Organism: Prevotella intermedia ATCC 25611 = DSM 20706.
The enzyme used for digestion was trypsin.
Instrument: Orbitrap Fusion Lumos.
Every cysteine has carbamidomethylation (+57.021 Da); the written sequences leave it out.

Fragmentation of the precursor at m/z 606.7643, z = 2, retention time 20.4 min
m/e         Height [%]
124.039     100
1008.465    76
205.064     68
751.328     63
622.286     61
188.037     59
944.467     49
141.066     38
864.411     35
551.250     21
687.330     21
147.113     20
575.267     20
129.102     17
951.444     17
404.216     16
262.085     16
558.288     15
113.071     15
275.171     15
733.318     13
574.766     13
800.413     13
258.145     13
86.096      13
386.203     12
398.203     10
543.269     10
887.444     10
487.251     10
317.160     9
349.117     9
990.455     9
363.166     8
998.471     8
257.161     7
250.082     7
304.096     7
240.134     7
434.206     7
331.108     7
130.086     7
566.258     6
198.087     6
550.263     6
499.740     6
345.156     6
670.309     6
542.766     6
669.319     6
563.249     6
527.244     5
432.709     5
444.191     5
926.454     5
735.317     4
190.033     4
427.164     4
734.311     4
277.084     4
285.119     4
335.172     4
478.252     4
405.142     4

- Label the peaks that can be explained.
  1008.47: y9; 205.06: b2; 751.33: y6; 622.29: y5; 944.47: y9-64; 141.07: b2-64; 864.41: y7; 551.25: y4; 687.33: y6-64; 147.11: y1; 129.10: y1-18; 951.44: y8; 404.22: y3; 262.09: b3; 558.29: y5-64; 275.17: y2; 733.32: y6-18; 574.77: prec-64(2+); 800.41: y7-64; 258.15: y2-17; 86.10: imm. L/I; 386.20: y3-18; 398.20: b5-64; 887.44: y8-64; 487.25: y4-64; 349.12: b4; 990.46: y9-18; 257.16: y2-18; 331.11: b4-18; 130.09: y1-17; 198.09: b3-64; 527.24: b6-64; 432.71: y7(2+); 444.19: b5-18; 277.08: int. M(ox)E; 285.12: b4-64; 405.14: int. M(ox)EQ

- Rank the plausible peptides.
  GM(ox)GSLEAM(ox)EQK (prob. 99%)

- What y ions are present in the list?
  y1, y2, y3, y4, y5, y6, y7, y8 and y9.

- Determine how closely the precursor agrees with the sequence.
  m/z calculated: 606.7654. Resulting error: -1.8 ppm.

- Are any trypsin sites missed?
  Zero.